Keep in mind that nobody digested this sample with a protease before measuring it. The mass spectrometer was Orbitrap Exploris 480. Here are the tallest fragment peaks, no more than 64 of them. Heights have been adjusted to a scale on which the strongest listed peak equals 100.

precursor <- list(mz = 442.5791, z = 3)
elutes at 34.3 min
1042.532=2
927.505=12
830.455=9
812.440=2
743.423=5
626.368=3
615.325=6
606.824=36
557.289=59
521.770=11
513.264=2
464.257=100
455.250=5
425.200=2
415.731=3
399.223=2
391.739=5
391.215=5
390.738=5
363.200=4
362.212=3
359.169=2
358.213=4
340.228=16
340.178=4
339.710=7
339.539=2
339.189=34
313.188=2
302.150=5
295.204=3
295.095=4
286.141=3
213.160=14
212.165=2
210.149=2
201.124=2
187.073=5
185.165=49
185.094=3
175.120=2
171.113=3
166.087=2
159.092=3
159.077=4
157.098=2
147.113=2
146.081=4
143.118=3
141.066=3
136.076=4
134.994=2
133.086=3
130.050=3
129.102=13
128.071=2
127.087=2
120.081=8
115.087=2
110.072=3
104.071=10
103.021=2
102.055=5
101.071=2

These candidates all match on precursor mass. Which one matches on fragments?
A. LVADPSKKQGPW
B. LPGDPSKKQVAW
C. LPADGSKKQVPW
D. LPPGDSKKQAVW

It is A, LVADPSKKQGPW.

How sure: 0.99
Ion assignments: 302.150 y2+, 359.169 y3+, 615.325 y5+, 743.423 y6+, 830.455 y7+, 415.731 y7++, 927.505 y8+, 464.257 y8++, 1042.532 y9+, 521.770 y9++, 557.289 y10++, 606.824 y11++, 213.160 b2+, 399.223 b4+, 812.440 y7-H2O+, 455.250 y8-H2O++, 185.165 a2+, 143.118 internal-VA-CO, 157.098 internal-PS-CO, 159.077 internal-AD-CO, 171.113 internal-VA, 185.094 internal-PS, 187.073 internal-AD, 286.141 internal-VAD, 313.188 internal-PSK, 101.071 Imm-Q, 159.092 Imm-W